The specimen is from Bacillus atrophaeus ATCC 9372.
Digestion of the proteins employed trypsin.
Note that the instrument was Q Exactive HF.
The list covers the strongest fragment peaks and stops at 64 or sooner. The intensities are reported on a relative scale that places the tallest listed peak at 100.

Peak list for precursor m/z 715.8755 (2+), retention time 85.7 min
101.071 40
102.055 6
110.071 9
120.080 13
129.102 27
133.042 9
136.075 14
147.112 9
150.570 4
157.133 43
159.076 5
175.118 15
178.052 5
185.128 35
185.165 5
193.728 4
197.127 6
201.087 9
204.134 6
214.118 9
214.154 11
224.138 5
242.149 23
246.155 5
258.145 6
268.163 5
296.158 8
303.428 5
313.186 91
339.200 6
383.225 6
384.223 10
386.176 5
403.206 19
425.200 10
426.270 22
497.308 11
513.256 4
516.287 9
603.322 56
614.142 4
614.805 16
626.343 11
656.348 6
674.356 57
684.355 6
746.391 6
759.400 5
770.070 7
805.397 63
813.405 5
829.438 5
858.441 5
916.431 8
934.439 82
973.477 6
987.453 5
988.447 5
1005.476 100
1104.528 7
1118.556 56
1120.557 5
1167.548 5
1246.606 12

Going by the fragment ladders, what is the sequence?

From precursor m/z 715.8755 and charge 2+, the neutral mass comes to 1429.736 Da.

The y series is read from the C-terminus and starts from water plus a proton (19.018):
y1 175.118: +156.100 = R
y3 403.206: +228.088 = a mass that would fit M + P, or N + N
y4 516.287: +113.081 = L/I
y5 603.322: +87.035 = S
y6 674.356: +71.034 = A
y7 805.397: +131.041 = M
y8 934.439: +129.042 = E
y9 1005.476: +71.037 = A
y10 1118.556: +113.080 = L/I
From the last y ion up to MH+: 312.19 = perhaps R + R

For the b series, read from the N-terminus and start from a proton (1.007):
b2 185.128: +184.121 = a mass that would fit A + L/I
b3 313.186: +128.058 = Q
b4 426.270: +113.084 = L/I
b5 497.308: +71.038 = A
b6 626.343: +129.035 = E

Partial sequence: [184.121]QLAEMASL[228.088]R. Mass does not tell L from I, so L stands for either.

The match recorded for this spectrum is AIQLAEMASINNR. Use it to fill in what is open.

AI weighs 184.121, for the gap of 184.121.
NN weighs 228.086, for the gap of 228.088.
Total: 1429.735 Da calculated, 1429.736 Da from the precursor.

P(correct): 0.99
Fragment annotation: 175.12 = y1+ +R, 403.21 = y3+ +NN, 516.29 = y4+ +I, 603.32 = y5+ +S, 674.36 = y6+ +A, 805.40 = y7+ +M, 934.44 = y8+ +E, 1005.48 = y9+ +A, 1118.56 = y10+ +L, 185.13 = b2+ +AI, 313.19 = b3+ +Q, 426.27 = b4+ +L, 497.31 = b5+ +A, 626.34 = b6+ +E, 386.18 = y3-NH3+, 656.35 = y6-H2O+, 916.43 = y8-H2O+, 988.45 = y9-NH3+, 614.81 = y11-H2O++, 296.16 = b3-NH3+, 157.13 = a2+, 159.08 = int(AS), 201.09 = int(AE), 214.15 = int(IQ-CO), 242.15 = int(IQ), 101.07 = immonium Q, 102.06 = immonium E